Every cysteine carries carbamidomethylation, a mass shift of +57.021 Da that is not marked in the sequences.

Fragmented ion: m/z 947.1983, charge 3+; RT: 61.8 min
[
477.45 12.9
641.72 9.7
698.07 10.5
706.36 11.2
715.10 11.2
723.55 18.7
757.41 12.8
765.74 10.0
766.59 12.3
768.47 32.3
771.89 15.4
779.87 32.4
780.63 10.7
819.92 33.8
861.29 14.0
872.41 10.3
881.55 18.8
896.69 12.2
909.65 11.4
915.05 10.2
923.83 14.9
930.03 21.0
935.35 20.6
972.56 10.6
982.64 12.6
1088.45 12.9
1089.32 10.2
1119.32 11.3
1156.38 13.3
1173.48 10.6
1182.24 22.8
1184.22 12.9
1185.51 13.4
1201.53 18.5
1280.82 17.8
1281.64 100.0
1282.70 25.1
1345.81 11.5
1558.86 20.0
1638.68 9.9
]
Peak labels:
mz,ion
477.45,y4
768.47,y7 +GSF
881.55,y8 +I
982.64,y9 +T
1281.64,y12 +PTT
641.72,y12++
715.10,y13++ +F
1638.68,y15 +PL
819.92,y15++
909.65,y24+++
1088.45,b9
1201.53,b10 +L
1558.86,b13 +PLF
779.87,b13++
1182.24,b21++
1280.82,b11-H2O
1089.32,b9 iso1
1282.70,y12 iso1
Suggested sequence: LPEQQK(+4)VFNLPLFPTTTIGSFPQTK(+4)
Confidence: fairly confident
Other contenders: none
PTMs: a SILAC label on K6 and a SILAC label on K25
Formula: C133H199[2H]8N31O37
Error: -1.4 ppm
Explained intensity: 59%
From protein: 5-methyltetrahydropteroyltriglutamate--homocysteine methyltransferase (MET6, P05694)
Protein positions: 427-451
Taxon: Saccharomyces cerevisiae
Neutral mass: 2838.573 Da
Residues whose order the peaks leave open: P2-N9, P11-L12, P14-T16, G19-F21, P22-K25

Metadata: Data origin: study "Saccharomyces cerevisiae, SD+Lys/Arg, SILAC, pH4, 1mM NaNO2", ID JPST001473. The specimen is from Saccharomyces cerevisiae. Proteolytic enzyme: trypsin. Fragmentation: CID; instrument: LTQ Orbitrap. The fragment scans are low resolution (about ±0.5 m/z).